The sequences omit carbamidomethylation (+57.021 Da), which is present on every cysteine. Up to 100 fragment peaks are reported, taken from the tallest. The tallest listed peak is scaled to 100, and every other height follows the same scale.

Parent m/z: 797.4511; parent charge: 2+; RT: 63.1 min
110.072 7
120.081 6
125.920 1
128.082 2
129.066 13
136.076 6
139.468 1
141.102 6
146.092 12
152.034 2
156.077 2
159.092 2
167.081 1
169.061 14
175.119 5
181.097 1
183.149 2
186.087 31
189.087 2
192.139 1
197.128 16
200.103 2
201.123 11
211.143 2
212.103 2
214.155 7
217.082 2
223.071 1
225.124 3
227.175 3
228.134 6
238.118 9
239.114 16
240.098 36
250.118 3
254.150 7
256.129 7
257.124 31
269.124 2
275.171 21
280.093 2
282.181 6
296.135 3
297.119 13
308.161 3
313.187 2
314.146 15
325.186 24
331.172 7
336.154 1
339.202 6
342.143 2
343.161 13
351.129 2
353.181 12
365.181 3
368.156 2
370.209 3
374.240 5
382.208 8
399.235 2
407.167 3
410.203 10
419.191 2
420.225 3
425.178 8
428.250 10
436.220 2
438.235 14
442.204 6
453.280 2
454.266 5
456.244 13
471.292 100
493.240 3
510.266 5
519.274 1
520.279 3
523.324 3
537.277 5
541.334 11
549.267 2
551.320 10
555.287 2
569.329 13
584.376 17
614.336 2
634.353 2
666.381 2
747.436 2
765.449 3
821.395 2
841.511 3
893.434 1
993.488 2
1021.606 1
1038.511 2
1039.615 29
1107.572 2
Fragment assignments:
b2-NH3+: 169.061
b2+: 186.087
internal PTG-H2O: 238.118
internal PTG: 256.129
y2+: 275.171
b3-H2O+: 296.135
b3-NH3+: 297.119
b3+: 314.146
internal PVQ: 325.186
internal QLP: 339.202
internal PTGS: 343.161
internal QQL: 370.209
y3+: 374.240
b4-NH3+: 425.178
b4+: 442.204
y4-H2O+: 453.280
y4-NH3+: 454.266
internal PTGSI: 456.244
y4+: 471.292
b5-H2O+: 537.277
b5+: 555.287
internal PTGSIL: 569.329
y5+: 584.376
y8+: 841.511
y10-H2O+: 1021.606
y10+: 1039.615
Potential peptides:
#1 GQQQLPTGSILPVQK 99%
Modifications: none
Formula: C70H120N20O22
Theoretical neutral mass: 1592.8886 Da
Explained intensity: 50%
Precursor neutral mass: 1592.888 Da
Order taken from the database: G1-Q2, P6-T7, G8-I10, Q14-K15

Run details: The sample was prepared from Saccharomyces cerevisiae. Recorded for this sample: medium: YPD. Protein digestion was performed with trypsin. Mass spectrometer: Q Exactive HF.